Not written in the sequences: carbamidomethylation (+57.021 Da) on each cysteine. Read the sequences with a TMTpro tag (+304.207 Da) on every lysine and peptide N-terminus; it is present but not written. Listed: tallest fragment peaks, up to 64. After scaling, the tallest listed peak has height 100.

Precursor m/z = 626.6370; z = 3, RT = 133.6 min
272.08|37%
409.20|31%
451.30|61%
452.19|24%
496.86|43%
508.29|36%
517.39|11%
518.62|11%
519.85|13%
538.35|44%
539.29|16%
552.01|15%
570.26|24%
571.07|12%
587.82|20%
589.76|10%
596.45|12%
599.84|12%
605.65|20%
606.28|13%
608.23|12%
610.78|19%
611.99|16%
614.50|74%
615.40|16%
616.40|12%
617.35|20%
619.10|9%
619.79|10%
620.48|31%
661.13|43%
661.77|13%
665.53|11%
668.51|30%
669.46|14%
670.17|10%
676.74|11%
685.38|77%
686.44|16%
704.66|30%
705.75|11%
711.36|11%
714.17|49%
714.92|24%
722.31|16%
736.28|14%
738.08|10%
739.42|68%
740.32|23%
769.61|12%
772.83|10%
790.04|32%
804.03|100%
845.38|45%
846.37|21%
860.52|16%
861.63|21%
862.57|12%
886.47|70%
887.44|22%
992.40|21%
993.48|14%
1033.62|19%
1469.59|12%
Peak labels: 272.08 [y2], 409.20 [y3], 496.86 [y7^2], 508.29 [b6-H2O^2], 517.39 [b6^2], 538.35 [y4], 570.26 [y8^2], 605.65 [y9^2], 668.51 [b3], 669.46 [b3+i], 685.38 [y5], 686.44 [y5+i], 711.36 [a4], 714.17 [y11^2], 739.42 [b4], 740.32 [b4+i], 804.03 [b10^2], 845.38 [y6], 846.37 [y6+i], 886.47 [b5], 887.44 [b5+i], 992.40 [y7], 993.48 [y7+i], 1033.62 [b6], 1469.59 [b9]
Possible peptides:
1) FSEAFFCFEHPR, very strong, 99%
Modified residues: only the fixed ones
Elemental formula: C82[13C]7H121N19[15N]2O22S
Theoretical neutral mass: 1876.8891 Da
Mass error: +0.0 ppm
Species: Homo sapiens
Observed mass: 1876.889 Da
Order not fixed by the main ion series: S2-E3, P11-R12

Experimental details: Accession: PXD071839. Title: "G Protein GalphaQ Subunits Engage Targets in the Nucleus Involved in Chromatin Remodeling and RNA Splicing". The sample is from Homo sapiens. The sample: strain: HEK293A; material: cells; extract: streptavidin pulldown of biotinylated proteins; multiplexed conditions: Galphaq(Q209L)-TurboID, Galphaq(wild type)-TurboID, TurboID-CaaX control. Protease used: trypsin. Note that the data were acquired on Orbitrap Fusion with CID fragmentation. Fragment masses are of low resolution, good to about 0.5 m/z.